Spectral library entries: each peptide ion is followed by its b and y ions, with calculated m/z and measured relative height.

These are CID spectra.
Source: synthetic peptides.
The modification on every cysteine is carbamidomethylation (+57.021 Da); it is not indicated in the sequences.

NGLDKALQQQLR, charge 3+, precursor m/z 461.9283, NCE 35
172.072 = 4 (b2)
175.119 = 3 (y1)
264.642 = 1 (b5(2+))
272.664 = 3 (y4(2+))
285.156 = 20 (b3)
288.203 = 5 (y2)
300.161 = 1 (b6(2+))
336.693 = 9 (y5(2+))
356.703 = 3 (b7(2+))
393.235 = 3 (y6(2+))
400.183 = 2 (b4)
416.262 = 10 (y3)
420.732 = 9 (b8(2+))
428.754 = 3 (y7(2+))
484.762 = 4 (b9(2+))
492.801 = 7 (y8(2+))
528.278 = 1 (b5)
544.320 = 32 (y4)
548.791 = 3 (b10(2+))
550.315 = 100 (y9(2+))
599.315 = 2 (b6)
605.333 = 1 (b11(2+))
606.857 = 43 (y10(2+))
635.367 = 28 (y11(2+))
672.379 = 6 (y5)
712.399 = 4 (b7)
785.463 = 1 (y6)
840.457 = 1 (b8)
856.500 = 1 (y7)
968.516 = 1 (b9)
1096.575 = 1 (b10)

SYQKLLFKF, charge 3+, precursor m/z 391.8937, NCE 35
166.086 = 20 (y1)
221.128 = 1 (y3(2+))
251.103 = 23 (b2)
254.132 = 9 (b4(2+))
294.181 = 3 (y2)
310.674 = 7 (b5(2+))
334.213 = 4 (y5(2+))
367.216 = 13 (b6(2+))
379.161 = 4 (b3)
398.260 = 1 (y6(2+))
441.250 = 21 (y3)
462.289 = 100 (y7(2+))
504.797 = 6 (b8(2+))
507.256 = 4 (b4)
543.821 = 12 (y8(2+))
554.334 = 15 (y4)
620.340 = 6 (b5)
667.418 = 2 (y5)
733.424 = 1 (b6)
795.513 = 1 (y6)
880.493 = 1 (b7)

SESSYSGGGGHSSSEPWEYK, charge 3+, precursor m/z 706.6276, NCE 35
217.082 = 3 (b2)
220.113 = 1 (y3(2+))
304.114 = 1 (b3)
310.176 = 2 (y2)
313.153 = 1 (y4(2+))
361.679 = 1 (y5(2+))
391.146 = 1 (b4)
426.200 = 1 (y6(2+))
439.219 = 1 (y3)
503.697 = 1 (b11(2+))
513.232 = 1 (y8(2+))
547.213 = 1 (b12(2+))
554.209 = 1 (b5)
590.729 = 1 (b13(2+))
625.278 = 1 (y10(2+))
625.298 = 1 (y4)
641.241 = 1 (b6)
653.789 = 1 (y11(2+))
682.299 = 2 (y12(2+))
698.263 = 1 (b7)
698.766 = 1 (b15(2+))
722.351 = 3 (y5)
739.321 = 13 (y14(2+))
747.292 = 1 (b16(2+))
755.284 = 1 (b8)
782.837 = 19 (y15(2+))
812.306 = 1 (b9)
840.332 = 1 (b17(2+))
851.393 = 1 (y6)
864.368 = 18 (y16(2+))
869.327 = 1 (b10)
904.853 = 1 (b18(2+))
907.884 = 21 (y17(2+))
938.425 = 1 (y7)
951.400 = 100 (y18(2+))
986.385 = 1 (b19(2+))
1006.386 = 1 (b11)
1025.457 = 1 (y8)
1093.418 = 1 (b12)
1112.490 = 1 (y9)
1180.450 = 1 (b13)
1249.548 = 1 (y10)
1267.482 = 1 (b14)
1306.570 = 1 (y11)
1363.591 = 1 (y12)
1396.525 = 1 (b15)
1420.613 = 1 (y13)
1477.634 = 1 (y14)

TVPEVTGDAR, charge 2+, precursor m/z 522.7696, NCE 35
175.119 = 1 (y1)
201.123 = 3 (b2)
246.156 = 2 (y2)
260.130 = 1 (y5(2+))
298.176 = 1 (b3)
361.183 = 1 (y3)
418.204 = 1 (y4)
422.712 = 100 (y8(2+))
427.219 = 1 (b4)
519.252 = 1 (y5)
618.321 = 1 (y6)
627.335 = 1 (b6)
684.356 = 1 (b7)
747.363 = 1 (y7)
799.383 = 1 (b8)
844.416 = 15 (y8)
870.420 = 1 (b9)

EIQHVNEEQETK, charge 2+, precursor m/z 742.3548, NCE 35
243.134 = 1 (b2)
248.160 = 16 (y2)
371.193 = 4 (b3)
377.203 = 5 (y3)
439.199 = 1 (y7(2+))
490.228 = 20 (b8(2+))
505.262 = 12 (y4)
508.251 = 17 (b4)
554.257 = 1 (b9(2+))
557.262 = 35 (y9(2+))
607.320 = 38 (b5)
618.778 = 2 (b10(2+))
621.291 = 21 (y10(2+))
634.304 = 23 (y5)
669.302 = 2 (b11(2+))
677.833 = 17 (y11(2+))
721.363 = 7 (b6)
763.347 = 12 (y6)
850.405 = 11 (b7)
877.390 = 100 (y7)
976.458 = 51 (y8)
979.448 = 16 (b8)
1107.506 = 7 (b9)
1113.517 = 59 (y9)
1236.549 = 20 (b10)
1241.576 = 5 (y10)
1337.597 = 5 (b11)
1354.660 = 1 (y11)

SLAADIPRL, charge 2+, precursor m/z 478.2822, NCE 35
201.123 = 41 (b2)
272.160 = 33 (b3)
288.203 = 2 (y2)
307.187 = 1 (y5(2+))
342.706 = 1 (y6(2+))
343.198 = 27 (b4)
378.224 = 26 (y7(2+))
385.256 = 55 (y3)
412.735 = 11 (b8(2+))
434.766 = 2 (y8(2+))
458.225 = 16 (b5)
498.340 = 22 (y4)
571.309 = 26 (b6)
613.367 = 59 (y5)
668.361 = 1 (b7)
684.404 = 46 (y6)
755.441 = 100 (y7)
824.462 = 2 (b8)
868.525 = 1 (y8)

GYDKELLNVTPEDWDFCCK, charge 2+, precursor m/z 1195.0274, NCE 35
464.214 = 1 (b4)
467.174 = 5 (y3)
567.295 = 3 (b10(2+))
593.257 = 5 (b5)
614.242 = 20 (y4)
680.343 = 2 (b12(2+))
706.341 = 9 (b6)
729.269 = 10 (y5)
785.819 = 1 (y12(2+))
819.425 = 18 (b7)
842.361 = 2 (y13(2+))
888.410 = 1 (b15(2+))
898.903 = 5 (y14(2+))
915.349 = 38 (y6)
933.468 = 11 (b8)
961.944 = 2 (b16(2+))
963.424 = 4 (y15(2+))
1027.472 = 11 (y16(2+))
1030.376 = 18 (y7)
1032.536 = 25 (b9)
1041.959 = 1 (b17(2+))
1121.975 = 4 (b18(2+))
1133.584 = 40 (b10)
1159.418 = 7 (y8)
1230.636 = 3 (b11)
1256.471 = 100 (y9)
1357.519 = 78 (y10)
1359.679 = 4 (b12)
1456.587 = 15 (y11)
1474.706 = 28 (b13)
1570.630 = 29 (y12)
1660.785 = 3 (b14)
1683.714 = 13 (y13)
1775.812 = 13 (b15)
1796.798 = 9 (y14)
1922.881 = 2 (b16)
1925.841 = 4 (y15)